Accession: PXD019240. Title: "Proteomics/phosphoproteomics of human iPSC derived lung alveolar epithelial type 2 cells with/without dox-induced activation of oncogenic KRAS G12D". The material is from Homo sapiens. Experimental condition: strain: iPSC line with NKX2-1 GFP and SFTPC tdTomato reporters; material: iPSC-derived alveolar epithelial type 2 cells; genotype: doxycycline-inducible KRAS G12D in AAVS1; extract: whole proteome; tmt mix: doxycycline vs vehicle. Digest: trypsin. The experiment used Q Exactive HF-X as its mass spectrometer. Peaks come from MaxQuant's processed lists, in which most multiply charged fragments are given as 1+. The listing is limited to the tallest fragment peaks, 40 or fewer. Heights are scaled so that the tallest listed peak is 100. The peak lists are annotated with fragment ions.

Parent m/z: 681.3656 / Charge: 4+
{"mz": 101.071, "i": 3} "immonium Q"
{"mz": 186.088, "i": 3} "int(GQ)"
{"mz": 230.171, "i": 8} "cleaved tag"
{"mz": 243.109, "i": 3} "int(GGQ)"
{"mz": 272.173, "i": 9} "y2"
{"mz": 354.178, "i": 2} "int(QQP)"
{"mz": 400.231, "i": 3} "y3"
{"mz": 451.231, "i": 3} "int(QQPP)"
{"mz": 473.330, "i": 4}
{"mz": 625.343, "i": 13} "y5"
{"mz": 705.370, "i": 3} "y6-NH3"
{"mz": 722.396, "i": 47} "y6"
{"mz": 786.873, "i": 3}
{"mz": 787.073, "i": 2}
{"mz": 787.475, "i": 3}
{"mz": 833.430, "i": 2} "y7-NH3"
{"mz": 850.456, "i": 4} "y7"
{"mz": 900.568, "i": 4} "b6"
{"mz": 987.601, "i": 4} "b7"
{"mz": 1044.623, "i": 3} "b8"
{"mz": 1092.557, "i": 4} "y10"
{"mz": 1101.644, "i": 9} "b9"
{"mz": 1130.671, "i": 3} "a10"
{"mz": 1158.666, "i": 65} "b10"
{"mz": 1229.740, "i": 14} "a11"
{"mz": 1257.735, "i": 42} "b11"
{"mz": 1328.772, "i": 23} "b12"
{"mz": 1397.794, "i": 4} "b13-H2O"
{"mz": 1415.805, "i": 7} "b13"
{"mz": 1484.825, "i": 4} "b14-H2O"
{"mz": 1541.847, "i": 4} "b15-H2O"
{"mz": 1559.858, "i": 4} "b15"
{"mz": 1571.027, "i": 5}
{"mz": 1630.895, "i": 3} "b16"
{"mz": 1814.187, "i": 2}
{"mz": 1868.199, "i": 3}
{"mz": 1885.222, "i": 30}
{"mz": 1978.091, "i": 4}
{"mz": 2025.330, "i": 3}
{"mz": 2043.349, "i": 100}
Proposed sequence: [TMT6plex]-K[TMT6plex]GGGAASGGGVASSGAGGQQPPQQPR
ID confidence: 99%
Mods: a TMT 6/10/11-plex tag on the N-terminus and a TMT 6/10/11-plex tag on K1; Monoisotopic mass: 2721.4312 Da; Precursor mass error: +0.8 ppm; Matched intensity: 66%; Bond coverage: 15 of 25; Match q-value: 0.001; Source protein: Protein Tob2 (TOB2, Q14106); Protein positions: 193-218; Protein's organism: Homo sapiens